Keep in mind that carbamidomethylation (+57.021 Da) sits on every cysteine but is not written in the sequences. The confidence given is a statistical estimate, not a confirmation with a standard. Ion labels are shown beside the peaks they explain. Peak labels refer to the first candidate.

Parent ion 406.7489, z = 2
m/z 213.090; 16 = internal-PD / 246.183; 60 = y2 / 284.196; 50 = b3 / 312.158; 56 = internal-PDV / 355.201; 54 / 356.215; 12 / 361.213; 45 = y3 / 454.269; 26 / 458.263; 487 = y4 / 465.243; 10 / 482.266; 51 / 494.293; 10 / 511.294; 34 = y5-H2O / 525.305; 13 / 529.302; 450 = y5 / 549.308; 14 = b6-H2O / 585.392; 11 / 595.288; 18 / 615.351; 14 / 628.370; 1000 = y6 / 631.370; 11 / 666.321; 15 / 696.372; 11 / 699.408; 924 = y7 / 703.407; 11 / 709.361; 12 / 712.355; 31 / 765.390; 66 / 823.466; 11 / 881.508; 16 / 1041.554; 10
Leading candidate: LAVAPDVK 0.99
Elemental formula: C37H65N9O11 | Monoisotopic mass: 811.4804 Da | Explained intensity: 88% | Backbone bonds with an ion: 6 of 7 | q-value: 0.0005 | Precursor neutral mass: 811.483 Da | Stretches of unproven order: V7-K8

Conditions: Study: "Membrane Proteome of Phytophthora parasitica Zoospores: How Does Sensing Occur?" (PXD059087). Derived from Phytophthora nicotianae. Conditions of this sample: material: zoospore flagella membrane fraction; time: zoospore stage; medium: V8 liquid medium, then 2% water agar for 7 days, zoospores released in water; extract: membrane-enriched (Mem-PER), SDS-PAGE gel band in-gel tryptic digest. Protein digestion was performed with trypsin. Acquired on timsTOF Pro.